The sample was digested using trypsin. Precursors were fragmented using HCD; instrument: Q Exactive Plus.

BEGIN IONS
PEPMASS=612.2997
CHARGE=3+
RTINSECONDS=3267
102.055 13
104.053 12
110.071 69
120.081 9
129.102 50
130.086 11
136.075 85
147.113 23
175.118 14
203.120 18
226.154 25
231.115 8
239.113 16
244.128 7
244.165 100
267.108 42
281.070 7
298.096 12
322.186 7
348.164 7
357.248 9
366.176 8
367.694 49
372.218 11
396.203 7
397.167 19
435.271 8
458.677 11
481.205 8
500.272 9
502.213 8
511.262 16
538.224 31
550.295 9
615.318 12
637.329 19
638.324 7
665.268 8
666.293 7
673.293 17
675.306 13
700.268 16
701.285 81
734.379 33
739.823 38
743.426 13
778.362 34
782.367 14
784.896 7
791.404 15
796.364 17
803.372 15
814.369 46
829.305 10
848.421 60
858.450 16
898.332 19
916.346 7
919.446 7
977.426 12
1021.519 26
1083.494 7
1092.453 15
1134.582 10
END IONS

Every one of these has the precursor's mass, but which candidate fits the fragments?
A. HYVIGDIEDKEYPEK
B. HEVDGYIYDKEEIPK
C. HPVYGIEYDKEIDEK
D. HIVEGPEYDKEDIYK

B
In terms of matched b and y ions, the counts are 1 for A, 20 for B, 1 for C and 1 for D.

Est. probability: 0.99
Fragment annotation: {"102.06": "imm E", "110.07": "imm H", "129.10": "y1-H2O", "130.09": "y1-NH3", "136.08": "imm Y", "147.11": "y1", "226.15": "y2-H2O", "239.11": "a2", "244.13": "int DK", "244.17": "y2", "267.11": "b2", "348.16": "b3-H2O", "357.25": "y3", "366.18": "b3", "372.22": "y6 2+", "481.21": "b4", "500.27": "int KEEI", "502.21": "int DKEE", "511.26": "y8 2+", "538.22": "b5", "666.29": "b11-H2O 2+", "673.29": "a6", "675.31": "b11 2+", "701.29": "b6", "739.82": "b12 2+", "743.43": "y6", "784.90": "y13 2+", "796.36": "b13 2+", "814.37": "b7", "858.45": "y7", "977.43": "b8", "1021.52": "y8", "1092.45": "b9"}